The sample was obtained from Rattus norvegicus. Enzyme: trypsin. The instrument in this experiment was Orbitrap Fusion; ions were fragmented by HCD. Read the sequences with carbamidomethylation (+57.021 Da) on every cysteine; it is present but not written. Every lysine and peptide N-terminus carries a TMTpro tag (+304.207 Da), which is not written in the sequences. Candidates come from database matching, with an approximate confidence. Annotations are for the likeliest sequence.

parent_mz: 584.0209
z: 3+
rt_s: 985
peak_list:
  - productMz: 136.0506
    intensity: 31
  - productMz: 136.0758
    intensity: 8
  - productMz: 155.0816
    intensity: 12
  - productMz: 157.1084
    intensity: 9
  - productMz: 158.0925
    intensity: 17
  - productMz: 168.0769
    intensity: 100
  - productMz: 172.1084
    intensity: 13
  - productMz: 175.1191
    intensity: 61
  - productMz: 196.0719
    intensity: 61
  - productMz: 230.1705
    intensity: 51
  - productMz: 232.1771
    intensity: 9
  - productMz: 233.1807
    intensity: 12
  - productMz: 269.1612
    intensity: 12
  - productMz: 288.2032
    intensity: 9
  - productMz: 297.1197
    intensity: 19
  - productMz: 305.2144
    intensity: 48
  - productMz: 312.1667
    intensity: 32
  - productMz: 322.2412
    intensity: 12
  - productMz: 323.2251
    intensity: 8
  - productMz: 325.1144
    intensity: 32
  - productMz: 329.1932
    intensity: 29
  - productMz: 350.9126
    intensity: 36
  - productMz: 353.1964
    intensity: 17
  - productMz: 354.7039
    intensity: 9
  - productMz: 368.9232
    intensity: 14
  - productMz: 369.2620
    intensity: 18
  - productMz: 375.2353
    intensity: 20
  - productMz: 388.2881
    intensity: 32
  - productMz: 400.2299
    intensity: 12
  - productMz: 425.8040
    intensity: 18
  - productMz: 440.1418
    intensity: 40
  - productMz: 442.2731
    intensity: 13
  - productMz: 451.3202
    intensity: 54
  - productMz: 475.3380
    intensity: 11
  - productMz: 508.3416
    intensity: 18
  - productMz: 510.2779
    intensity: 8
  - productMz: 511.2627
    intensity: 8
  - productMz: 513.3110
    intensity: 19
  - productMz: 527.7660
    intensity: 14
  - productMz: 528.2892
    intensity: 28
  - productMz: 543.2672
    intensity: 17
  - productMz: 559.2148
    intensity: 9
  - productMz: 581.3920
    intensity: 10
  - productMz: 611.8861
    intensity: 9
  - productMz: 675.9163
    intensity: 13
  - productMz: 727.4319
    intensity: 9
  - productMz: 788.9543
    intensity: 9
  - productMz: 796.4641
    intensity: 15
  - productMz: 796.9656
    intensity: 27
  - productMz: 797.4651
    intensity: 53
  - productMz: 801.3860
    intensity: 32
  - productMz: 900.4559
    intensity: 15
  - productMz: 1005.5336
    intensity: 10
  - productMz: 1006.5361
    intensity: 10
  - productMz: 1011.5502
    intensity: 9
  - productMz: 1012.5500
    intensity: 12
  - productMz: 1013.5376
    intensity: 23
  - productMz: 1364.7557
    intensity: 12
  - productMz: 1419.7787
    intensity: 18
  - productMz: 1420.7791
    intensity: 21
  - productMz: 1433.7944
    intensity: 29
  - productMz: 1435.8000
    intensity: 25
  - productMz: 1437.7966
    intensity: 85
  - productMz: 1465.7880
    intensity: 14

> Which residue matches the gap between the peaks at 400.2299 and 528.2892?
Delta = 128.0593; match: glutamine (Q) (residue mass 128.0586).

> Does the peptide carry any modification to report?
No, nothing to report.

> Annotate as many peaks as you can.
y1 +R	175.1191
y3 +PG	329.1932
y4 +A	400.2299
y5 +Q	528.2892
y8 +GSE	801.3860
y9 +V	900.4559
y10 +L	1013.5376
b1++ +K	369.2620
b2++ +L	425.8040
b3++ +V	475.3380
b6++ +GSE	611.8861
b7++ +Q	675.9163
y1-H2O	157.1084
y1-NH3	158.0925
y3-NH3	312.1667
y5-NH3	511.2627
whole tag	305.2144

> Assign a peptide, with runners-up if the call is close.
KLVGSEQAPGR - 0.99

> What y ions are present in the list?
y1, y3, y4, y5, y8, y9 and y10.

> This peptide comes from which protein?
Rab-like protein 6 (Rabl6, A6JT87), residues 7 to 17.

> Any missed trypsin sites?
1 missed, following K1.

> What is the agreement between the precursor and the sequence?
Calculated m/z: 584.0204; error: +0.8 ppm.